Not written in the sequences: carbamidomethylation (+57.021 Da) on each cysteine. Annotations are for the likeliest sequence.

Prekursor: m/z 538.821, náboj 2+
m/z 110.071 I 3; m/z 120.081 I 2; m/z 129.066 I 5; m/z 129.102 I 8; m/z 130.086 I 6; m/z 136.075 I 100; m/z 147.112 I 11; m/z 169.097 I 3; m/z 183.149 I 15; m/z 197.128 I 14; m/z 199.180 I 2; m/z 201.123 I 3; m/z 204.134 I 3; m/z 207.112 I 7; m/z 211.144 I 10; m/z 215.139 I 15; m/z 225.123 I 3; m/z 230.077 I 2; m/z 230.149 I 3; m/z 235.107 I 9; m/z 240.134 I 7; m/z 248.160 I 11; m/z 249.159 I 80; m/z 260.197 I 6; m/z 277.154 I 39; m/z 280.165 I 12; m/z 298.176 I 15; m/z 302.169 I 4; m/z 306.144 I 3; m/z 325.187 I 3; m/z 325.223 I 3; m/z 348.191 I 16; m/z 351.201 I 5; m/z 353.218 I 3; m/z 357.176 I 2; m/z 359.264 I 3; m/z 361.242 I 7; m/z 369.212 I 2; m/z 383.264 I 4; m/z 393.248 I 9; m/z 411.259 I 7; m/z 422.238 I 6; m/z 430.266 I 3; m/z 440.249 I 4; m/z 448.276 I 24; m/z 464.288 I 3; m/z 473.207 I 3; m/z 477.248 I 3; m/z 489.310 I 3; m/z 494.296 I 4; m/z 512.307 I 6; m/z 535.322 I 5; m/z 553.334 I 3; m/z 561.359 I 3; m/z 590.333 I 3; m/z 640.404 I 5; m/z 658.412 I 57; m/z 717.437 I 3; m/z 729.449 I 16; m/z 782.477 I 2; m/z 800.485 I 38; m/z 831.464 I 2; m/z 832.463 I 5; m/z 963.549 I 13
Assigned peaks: 129.102 is y1-H2O | 130.086 is y1-NH3 | 136.075 is immonium Y | 147.112 is y1 | 169.097 is int(AP) | 183.149 is int(PI-CO) | 197.128 is int(LT-H2O) | 201.123 is int(IS) | 207.112 is int(YA-CO) | 211.144 is int(PI) | 215.139 is int(LT) | 230.149 is y2-H2O | 235.107 is int(YA) | 240.134 is int(AAP) | 248.160 is y2 | 249.159 is a2 | 277.154 is b2 | 280.165 is int(PIS-H2O) | 298.176 is int(PIS) | 302.169 is int(SLT) | 306.144 is int(YAA) | 348.191 is b3 | 353.218 is int(AAPI) | 361.242 is y3 | 369.212 is int(APIS) | 411.259 is int(PISL) | 430.266 is y4-H2O | 448.276 is y4 | 512.307 is int(PISLT) | 561.359 is y5 | 640.404 is y6-H2O | 658.412 is y6 | 729.449 is y7 | 782.477 is y8-H2O | 800.485 is y8 | 963.549 is y9
Ranked matches:
- IYAAPISLTK - confident, 99%
Modifications: none
Explained intensity: 85%
Bonds covered: 9 of 9
Measured neutral mass: 1075.627 Da

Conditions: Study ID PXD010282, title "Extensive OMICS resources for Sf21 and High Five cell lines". The study's record names Spodoptera frugiperda and Trichoplusia ni. Experimental condition: strain: Sf21; material: cells; extract: tryptic peptides, high pH reversed-phase prefractionated; method: MaxQuant Andromeda peak list, HCD FTMS. Proteolysis was carried out with trypsin. The peak lists were processed by MaxQuant, which moves fragments of known charge to their 1+ m/z.